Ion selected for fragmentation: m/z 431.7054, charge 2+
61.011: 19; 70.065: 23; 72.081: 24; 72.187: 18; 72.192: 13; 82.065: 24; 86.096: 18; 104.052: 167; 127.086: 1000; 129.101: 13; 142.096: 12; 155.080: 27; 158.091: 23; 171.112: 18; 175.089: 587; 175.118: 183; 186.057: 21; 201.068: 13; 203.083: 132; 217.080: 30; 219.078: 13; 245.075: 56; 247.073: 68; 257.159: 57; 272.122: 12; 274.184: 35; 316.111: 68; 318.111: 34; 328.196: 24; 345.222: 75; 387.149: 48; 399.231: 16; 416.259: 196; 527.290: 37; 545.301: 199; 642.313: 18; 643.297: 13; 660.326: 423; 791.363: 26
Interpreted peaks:
175.118,y1
274.184,y2
345.222,y3
416.259,y4
545.301,y5
660.326,y6
791.363,y7
203.083,b2
318.111,b3
158.091,y1-NH3
257.159,y2-NH3
328.196,y3-NH3
399.231,y4-NH3
527.290,y5-H2O
642.313,y6-H2O
643.297,y6-NH3
175.089,a2
171.112,int AV
217.080,int DE-CO
219.078,int MD-CO
245.075,int DE
247.073,int MD
272.122,int EAA
316.111,int DEA
387.149,int DEAA
72.081,Imm-V
104.052,Imm-M
Best candidate: AMDEAAVR
Confidence: 0.99
Next best: none found
PTMs: none
Elemental formula: C34H59N11O13S
Calculated mass: 861.4015 Da
Organism: Nitrospira moscoviensis
Order taken from the database: none

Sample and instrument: Sampled organism(s): Nitrospira moscoviensis. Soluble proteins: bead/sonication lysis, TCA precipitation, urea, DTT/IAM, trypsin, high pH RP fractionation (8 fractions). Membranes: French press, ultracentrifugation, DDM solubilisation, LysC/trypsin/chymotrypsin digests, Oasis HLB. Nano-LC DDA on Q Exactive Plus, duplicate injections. Experimental condition: run type: fraction series; strain: M-1; genome: NZ_CP011801.1; material: cells; medium: NOB mineral salts medium with nitrite; setting: membrane bioreactor, steady state; extract: soluble protein fraction, high pH reversed-phase fractionated; fraction: high pH fraction 1. Proteins were digested with trypsin.